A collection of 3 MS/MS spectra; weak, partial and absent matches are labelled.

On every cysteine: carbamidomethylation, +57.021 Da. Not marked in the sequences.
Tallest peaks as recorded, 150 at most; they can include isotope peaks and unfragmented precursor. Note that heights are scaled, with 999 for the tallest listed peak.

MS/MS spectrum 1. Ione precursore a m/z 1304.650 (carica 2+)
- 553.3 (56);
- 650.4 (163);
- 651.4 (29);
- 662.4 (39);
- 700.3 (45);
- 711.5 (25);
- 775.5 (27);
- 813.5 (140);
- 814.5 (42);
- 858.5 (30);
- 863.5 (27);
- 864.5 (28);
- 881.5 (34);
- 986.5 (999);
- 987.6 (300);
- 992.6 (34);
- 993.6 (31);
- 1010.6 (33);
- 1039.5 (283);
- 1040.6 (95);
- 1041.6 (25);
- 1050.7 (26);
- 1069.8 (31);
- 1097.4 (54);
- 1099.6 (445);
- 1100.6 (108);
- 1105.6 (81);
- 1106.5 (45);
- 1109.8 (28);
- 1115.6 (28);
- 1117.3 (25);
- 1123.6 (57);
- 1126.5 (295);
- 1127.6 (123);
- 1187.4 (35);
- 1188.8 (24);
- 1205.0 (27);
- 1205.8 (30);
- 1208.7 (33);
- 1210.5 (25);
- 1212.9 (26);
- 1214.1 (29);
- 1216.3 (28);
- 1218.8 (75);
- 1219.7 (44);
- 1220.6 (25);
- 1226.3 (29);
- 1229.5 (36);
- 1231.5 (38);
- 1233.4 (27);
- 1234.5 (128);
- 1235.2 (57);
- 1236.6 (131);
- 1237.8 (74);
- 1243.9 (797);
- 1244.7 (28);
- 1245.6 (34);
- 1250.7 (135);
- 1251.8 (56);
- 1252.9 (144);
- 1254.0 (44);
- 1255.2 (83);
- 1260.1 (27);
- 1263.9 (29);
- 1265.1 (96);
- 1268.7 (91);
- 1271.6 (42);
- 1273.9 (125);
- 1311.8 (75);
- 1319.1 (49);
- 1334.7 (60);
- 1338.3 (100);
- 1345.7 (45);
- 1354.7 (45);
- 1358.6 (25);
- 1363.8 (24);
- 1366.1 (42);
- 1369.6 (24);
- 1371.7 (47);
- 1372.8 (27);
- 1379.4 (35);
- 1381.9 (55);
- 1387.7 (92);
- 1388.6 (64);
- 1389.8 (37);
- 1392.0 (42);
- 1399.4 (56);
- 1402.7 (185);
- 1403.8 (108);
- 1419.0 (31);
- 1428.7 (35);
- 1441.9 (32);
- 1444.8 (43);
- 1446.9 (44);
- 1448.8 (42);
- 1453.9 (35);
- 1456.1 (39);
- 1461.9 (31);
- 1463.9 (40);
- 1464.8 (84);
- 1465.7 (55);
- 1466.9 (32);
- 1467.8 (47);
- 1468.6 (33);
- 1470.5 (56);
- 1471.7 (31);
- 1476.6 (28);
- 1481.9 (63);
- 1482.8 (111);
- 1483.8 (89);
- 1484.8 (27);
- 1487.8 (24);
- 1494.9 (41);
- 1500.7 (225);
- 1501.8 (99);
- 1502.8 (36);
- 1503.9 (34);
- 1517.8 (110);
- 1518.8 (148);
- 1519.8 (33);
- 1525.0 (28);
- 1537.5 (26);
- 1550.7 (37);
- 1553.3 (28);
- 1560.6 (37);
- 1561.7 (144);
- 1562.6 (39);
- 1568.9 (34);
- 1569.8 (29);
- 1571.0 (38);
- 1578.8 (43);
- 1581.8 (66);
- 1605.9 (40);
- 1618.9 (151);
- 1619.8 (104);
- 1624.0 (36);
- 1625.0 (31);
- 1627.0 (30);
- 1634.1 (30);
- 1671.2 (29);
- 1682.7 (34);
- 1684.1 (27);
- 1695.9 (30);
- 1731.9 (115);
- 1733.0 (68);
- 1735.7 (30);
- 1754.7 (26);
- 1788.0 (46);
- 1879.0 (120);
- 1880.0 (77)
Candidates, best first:
1. STLIN[Deamidated]SLFLTDLYSPEYPGPSHR (0.35)
2. something else (0.65)
Matched peaks: 1126.5: y(10) | 1039.5: y(9) | 1500.7: y(13)-NH3 | 1402.7: y(12) | 650.4: y(6) | 1618.9: y(14) | 813.5: y(7) | 1127.6: y(10) 13C | 1879.0: y(16) | 1731.9: y(15) | 1482.8: b(13) | 1517.8: y(13) | 1403.8: y(12) 13C | 1619.8: y(14) 13C | 1501.8: y(13)-NH3 13C | 1040.6: y(9) 13C | 1483.8: b(13) 13C | 1464.8: b(13)-H2O | 1880.0: y(16) 13C | 1733.0: y(15) 13C | 553.3: y(5) | 1271.6: y(11)-H2O | 814.5: y(7) 13C | 651.4: y(6) 13C

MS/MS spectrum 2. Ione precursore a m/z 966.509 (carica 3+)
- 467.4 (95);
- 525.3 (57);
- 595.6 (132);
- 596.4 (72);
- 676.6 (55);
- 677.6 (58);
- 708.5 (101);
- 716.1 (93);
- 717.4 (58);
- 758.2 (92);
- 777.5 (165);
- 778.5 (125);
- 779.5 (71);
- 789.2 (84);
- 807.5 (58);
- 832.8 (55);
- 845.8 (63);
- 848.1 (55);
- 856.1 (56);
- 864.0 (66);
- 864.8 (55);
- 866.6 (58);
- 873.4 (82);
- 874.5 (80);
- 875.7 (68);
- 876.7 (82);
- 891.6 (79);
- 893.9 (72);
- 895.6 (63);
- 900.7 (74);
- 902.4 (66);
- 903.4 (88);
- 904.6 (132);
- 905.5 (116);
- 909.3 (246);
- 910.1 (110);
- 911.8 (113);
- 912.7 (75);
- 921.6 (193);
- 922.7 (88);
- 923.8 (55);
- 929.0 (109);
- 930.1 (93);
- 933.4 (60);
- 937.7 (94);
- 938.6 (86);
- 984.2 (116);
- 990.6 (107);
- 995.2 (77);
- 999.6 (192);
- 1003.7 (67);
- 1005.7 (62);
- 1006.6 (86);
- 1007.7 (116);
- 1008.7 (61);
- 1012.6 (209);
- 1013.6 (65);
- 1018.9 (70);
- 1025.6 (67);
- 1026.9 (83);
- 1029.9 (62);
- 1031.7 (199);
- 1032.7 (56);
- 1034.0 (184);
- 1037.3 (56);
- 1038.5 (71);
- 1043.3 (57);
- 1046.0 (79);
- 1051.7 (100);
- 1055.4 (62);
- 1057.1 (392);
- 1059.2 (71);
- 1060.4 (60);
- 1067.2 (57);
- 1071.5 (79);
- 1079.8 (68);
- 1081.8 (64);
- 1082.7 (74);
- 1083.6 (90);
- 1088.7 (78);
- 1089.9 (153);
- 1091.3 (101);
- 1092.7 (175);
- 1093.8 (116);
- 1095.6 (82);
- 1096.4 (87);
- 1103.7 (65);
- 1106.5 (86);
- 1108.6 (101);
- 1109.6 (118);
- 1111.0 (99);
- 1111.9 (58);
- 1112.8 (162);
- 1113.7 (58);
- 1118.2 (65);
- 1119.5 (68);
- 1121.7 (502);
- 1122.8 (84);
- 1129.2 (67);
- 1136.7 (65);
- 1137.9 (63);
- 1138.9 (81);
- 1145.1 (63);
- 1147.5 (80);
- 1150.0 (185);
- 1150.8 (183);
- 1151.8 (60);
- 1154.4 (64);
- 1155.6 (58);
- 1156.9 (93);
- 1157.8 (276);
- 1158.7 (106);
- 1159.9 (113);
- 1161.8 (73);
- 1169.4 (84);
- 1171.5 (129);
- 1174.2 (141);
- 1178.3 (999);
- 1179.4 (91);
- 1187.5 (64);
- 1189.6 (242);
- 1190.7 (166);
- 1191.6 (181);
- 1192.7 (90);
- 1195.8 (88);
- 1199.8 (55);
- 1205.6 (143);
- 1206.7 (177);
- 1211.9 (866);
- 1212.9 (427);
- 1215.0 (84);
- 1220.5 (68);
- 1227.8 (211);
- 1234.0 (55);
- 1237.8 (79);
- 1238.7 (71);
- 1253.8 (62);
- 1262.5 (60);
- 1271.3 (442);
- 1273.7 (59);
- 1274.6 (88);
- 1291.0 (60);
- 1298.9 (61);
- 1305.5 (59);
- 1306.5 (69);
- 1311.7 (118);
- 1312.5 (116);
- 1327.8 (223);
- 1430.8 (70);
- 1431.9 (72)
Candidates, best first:
1. DQLSVLEN[Deamidated]GVDIVVGTPGRLDDLVSTGK (0.40)
2. something else (0.60)
Matched peaks: 1178.3: y(23)++ | 1121.7: y(22)++ | 1271.3: y(25)++ | 1057.1: y(21)++ | 1327.8: y(26)++ | 1227.8: y(24)++ | 921.6: y(18)++ | 999.6: y(20)++ | 1171.5: b(11) | 708.5: y(14)++ | 758.2: y(15)++ | 1103.7: y(10)

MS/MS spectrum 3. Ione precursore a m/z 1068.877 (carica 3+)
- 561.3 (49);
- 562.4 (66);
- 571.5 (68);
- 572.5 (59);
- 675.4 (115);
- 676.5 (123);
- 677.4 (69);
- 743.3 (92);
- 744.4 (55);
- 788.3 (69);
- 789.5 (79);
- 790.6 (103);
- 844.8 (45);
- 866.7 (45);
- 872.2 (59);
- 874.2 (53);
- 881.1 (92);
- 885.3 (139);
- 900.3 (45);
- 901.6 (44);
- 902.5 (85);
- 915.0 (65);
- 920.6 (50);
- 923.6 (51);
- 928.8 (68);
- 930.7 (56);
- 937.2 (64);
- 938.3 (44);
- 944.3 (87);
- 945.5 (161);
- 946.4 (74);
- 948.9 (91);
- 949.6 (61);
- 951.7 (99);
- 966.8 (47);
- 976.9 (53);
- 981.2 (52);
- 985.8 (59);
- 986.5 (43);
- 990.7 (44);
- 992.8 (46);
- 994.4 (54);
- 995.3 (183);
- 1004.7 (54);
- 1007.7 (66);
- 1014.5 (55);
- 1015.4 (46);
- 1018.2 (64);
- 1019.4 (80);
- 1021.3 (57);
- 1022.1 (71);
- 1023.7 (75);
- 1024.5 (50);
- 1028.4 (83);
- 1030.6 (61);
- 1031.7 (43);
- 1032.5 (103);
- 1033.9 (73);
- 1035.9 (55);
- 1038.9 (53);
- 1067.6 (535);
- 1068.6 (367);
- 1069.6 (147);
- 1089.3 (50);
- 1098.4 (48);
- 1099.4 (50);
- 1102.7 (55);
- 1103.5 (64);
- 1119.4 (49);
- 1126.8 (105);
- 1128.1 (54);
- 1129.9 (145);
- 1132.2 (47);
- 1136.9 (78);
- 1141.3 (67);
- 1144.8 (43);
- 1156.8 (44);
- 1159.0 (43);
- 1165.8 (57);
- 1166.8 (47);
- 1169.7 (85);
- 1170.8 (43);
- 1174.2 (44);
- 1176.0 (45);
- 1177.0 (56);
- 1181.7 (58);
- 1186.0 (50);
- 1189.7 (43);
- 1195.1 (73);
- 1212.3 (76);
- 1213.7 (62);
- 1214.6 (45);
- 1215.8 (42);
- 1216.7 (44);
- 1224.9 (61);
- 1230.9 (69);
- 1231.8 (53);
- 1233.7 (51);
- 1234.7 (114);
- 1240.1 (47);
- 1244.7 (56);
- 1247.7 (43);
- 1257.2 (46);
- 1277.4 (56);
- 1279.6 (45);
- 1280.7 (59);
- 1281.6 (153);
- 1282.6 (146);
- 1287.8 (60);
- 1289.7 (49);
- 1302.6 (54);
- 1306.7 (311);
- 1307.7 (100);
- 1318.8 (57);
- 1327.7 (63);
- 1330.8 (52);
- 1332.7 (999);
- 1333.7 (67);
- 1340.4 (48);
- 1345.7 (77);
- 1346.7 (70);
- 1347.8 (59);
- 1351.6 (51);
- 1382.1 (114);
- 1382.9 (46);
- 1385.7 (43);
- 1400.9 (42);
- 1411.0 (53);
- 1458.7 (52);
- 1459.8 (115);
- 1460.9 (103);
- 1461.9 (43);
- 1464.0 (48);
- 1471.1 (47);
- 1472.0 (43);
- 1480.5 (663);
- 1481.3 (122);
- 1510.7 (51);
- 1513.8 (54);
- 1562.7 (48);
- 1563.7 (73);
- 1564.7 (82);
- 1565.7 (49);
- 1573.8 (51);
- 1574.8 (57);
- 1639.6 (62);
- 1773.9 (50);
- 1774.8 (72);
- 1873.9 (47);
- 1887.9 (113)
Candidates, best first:
1. RKLDDDSDSPSFFEEKPEEPVVLALDPK selected as M+2 (0.90)
Formula: C142H220N34O50 | Bond coverage: 10 of 27
Matched peaks: 1480.5: b(26)++ | 1306.7: y(12) | 945.5: b(8) | 1129.9: y(20)++ | 885.3: b(15)++ | 1459.8: y(26)++ | 1126.8: b(19)++ | 1032.5: b(9) | 1307.7: y(12) 13C | 951.7: y(9) | 743.3: b(6) | 948.9: b(16)++ or b(25)+++ | 946.4: b(8) 13C | 744.4: b(6) 13C | 1510.7: b(13) | 1216.7: b(11)

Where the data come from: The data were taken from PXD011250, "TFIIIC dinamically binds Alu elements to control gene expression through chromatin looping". The material is from Homo sapiens. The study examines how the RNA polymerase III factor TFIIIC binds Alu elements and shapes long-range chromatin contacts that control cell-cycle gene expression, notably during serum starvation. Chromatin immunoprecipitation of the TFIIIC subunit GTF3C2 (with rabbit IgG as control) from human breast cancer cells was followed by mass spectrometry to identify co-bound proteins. The protease here was trypsin. Spectra were recorded on LTQ Orbitrap Velos using CID fragmentation. Fragments were measured at unit resolution, so match them within 0.5 m/z.